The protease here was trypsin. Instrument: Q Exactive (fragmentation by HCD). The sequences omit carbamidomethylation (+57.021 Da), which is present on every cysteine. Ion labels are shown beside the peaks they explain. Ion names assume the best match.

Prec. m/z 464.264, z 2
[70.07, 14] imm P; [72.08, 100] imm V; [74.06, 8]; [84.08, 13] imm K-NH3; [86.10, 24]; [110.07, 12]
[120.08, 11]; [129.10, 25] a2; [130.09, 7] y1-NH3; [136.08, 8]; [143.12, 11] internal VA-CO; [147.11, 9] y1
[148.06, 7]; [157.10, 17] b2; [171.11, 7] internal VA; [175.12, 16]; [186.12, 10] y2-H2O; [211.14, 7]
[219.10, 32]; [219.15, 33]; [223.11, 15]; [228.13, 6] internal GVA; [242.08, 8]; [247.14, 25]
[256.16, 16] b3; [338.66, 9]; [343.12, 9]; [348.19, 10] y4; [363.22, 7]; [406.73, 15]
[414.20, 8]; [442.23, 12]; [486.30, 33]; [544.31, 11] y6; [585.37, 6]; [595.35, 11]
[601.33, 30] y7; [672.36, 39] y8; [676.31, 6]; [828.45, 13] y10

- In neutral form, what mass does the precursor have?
  Taking the proton mass 1.00728 off the m/z and then multiplying by 2 gives 926.513 Da.

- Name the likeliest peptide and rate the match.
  {"VGVAGPVGSGK": 0.99}

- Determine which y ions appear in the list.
  y1, y4, y6, y7, y8 and y10.